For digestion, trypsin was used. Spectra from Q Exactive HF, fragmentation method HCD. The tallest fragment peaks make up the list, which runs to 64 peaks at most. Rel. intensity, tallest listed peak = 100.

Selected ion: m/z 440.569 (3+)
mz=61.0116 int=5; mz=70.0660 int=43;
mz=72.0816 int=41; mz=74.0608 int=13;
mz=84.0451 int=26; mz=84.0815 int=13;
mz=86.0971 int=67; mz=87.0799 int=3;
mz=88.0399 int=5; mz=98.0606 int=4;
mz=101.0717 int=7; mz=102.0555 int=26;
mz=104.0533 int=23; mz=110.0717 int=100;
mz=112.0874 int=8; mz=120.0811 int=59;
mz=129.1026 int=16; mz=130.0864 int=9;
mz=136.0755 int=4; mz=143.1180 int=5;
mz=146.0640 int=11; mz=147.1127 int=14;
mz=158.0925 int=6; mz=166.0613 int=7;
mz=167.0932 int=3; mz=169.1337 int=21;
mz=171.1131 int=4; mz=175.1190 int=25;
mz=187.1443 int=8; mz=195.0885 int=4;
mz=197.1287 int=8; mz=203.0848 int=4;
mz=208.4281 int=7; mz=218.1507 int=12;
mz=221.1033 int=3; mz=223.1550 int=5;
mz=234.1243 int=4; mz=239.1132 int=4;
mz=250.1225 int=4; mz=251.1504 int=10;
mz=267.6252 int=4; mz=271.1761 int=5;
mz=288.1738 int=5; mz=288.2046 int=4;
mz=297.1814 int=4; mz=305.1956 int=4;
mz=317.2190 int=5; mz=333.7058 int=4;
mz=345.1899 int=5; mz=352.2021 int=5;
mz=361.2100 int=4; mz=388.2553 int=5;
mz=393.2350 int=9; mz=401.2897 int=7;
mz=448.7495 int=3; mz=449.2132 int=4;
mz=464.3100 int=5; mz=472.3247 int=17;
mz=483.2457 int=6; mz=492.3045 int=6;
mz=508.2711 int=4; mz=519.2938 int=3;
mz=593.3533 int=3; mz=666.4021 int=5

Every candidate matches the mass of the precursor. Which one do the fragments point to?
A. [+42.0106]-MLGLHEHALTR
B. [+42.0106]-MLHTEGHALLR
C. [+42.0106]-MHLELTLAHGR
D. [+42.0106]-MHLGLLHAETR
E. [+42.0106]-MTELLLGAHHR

B: [+42.0106]-MLHTEGHALLR. Counting the matched b and y ions gives 1 for A, 8 for B, 2 for C, 2 for D and 1 for E.

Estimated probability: 0.99
Interpreted peaks: 74.0608 -> immonium T; 84.0451 -> immonium E-H2O; 86.0971 -> immonium L/I; 102.0555 -> immonium E; 104.0533 -> immonium M; 110.0717 -> immonium H; 112.0874 -> immonium R-NH3; 146.0640 -> a1+; 158.0925 -> y1-NH3+; 175.1190 -> y1+; 271.1761 -> y2-NH3+; 288.2046 -> y2+; 305.1956 -> y5++; 333.7058 -> y6++; 345.1899 -> y9+++; 401.2897 -> y3+; 448.7495 -> y8++; 472.3247 -> y4+; 508.2711 -> y9-H2O++; 666.4021 -> y6+